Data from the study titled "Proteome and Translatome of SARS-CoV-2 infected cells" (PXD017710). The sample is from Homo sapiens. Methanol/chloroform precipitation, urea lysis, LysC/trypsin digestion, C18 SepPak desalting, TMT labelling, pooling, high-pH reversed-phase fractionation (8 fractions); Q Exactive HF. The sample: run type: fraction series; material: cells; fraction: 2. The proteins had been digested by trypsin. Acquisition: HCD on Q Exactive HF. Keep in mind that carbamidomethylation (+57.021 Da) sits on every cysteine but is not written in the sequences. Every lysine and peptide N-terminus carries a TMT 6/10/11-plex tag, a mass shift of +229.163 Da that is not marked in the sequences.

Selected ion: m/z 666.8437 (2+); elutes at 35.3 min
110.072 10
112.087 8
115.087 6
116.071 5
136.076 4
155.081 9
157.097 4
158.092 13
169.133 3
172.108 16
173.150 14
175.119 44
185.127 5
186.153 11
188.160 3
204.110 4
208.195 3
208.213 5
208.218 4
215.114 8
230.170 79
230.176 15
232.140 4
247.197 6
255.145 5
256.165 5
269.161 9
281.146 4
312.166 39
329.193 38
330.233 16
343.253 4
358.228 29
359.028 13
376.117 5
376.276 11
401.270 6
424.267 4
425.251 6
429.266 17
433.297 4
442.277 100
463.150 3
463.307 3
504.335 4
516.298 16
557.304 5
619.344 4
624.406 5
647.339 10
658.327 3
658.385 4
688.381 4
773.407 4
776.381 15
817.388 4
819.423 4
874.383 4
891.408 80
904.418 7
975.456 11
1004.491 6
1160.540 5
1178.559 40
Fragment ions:
m/z 175.119: y(1)
m/z 232.140: y(2)
m/z 329.193: y(3)
m/z 442.277: y(4)
m/z 557.304: y(5)
m/z 817.388: y(7)
m/z 904.418: y(8)
m/z 975.456: y(9)
m/z 358.228: b(1)
m/z 429.266: b(2)
m/z 516.298: b(3)
m/z 647.339: b(4)
m/z 776.381: b(5)
m/z 891.408: b(6)
m/z 1004.491: b(7)
m/z 158.092: y(1)-NH3
m/z 215.114: y(2)-NH3
m/z 312.166: y(3)-NH3
m/z 424.267: y(4)-H2O
m/z 425.251: y(4)-NH3
m/z 874.383: b(6)-NH3
m/z 330.233: a(1)
m/z 401.270: a(2)
m/z 619.344: a(4)
m/z 658.327: prec-NH3^2
m/z 155.081: internal PG
m/z 376.117: internal MED
m/z 463.150: internal SMED
m/z 112.087: imm(R-NH3)
m/z 230.170: intact tag
Proposed sequence: QASMEDIPGR
Conf.: near certain
PTMs: only the fixed ones
Formula: C52[13C]4H94N15[15N]O19S
Explained intensity: 71%
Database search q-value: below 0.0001